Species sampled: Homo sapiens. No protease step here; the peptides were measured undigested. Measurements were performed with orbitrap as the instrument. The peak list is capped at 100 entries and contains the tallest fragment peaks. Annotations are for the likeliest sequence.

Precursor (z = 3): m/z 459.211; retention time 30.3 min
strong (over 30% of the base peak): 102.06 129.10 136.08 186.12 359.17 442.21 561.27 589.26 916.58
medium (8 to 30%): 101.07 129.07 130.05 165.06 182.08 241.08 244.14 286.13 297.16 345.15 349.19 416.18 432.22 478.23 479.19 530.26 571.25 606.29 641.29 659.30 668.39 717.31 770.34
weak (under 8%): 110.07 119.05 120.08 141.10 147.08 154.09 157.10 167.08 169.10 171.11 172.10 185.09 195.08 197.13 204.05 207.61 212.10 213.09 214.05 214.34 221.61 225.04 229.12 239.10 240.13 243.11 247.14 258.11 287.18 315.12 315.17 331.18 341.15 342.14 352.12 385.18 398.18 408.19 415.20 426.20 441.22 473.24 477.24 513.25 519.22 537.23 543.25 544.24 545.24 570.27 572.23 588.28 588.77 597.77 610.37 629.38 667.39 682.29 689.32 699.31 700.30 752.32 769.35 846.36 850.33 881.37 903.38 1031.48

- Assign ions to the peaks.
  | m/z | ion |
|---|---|
| 182.08 | y1 +Y |
| 345.15 | y2 +Y |
| 473.24 | y3 +K |
| 530.26 | y4 +G |
| 659.30 | y5 +E |
| 244.14 | b2 +RS |
| 359.17 | b3 +D |
| 589.26 | b5 +TE |
| 717.31 | b6 +Q |
| 846.36 | b7 +E |
| 903.38 | b8 +G |
| 1031.48 | b9 +K |
| 597.77 | b10(2+) +Y |
| 641.29 | y5-18 |
| 769.35 | y6-18 |
| 770.34 | y6-17 |
| 385.18 | y6-18(2+) |
| 342.14 | b3-17 |
| 442.21 | b4-18 |
| 221.61 | b4-18(2+) |
| 571.25 | b5-18 |
| 572.23 | b5-17 |
| 286.13 | b5-18(2+) |
| 699.31 | b6-18 |
| 700.30 | b6-17 |
| 588.77 | b10-18(2+) |
| 331.18 | a3 |
| 561.27 | a5 |
| 689.32 | a6 |
| 186.12 | internal GK |
| 258.11 | internal EQ |
| 297.16 | internal EGK-18 |
| 315.17 | internal EGK |
| 349.19 | internal GKY |
| 478.23 | internal EGKY |
| 102.06 | Imm-E |
| 136.08 | Imm-Y |

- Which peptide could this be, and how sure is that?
  RSDTEQEGKYY [99%]

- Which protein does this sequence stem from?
  THO complex subunit 5 (THOC5, Q13769), residues 27 to 37.

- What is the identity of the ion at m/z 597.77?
  The ion observed at m/z 597.77 is b10(2+). It represents the first 10 residues (RSDTEQEGKY), charge 2+.

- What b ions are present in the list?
  b2, b3, b5, b6, b7, b8, b9 and b10.

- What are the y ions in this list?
  y1, y2, y3, y4 and y5.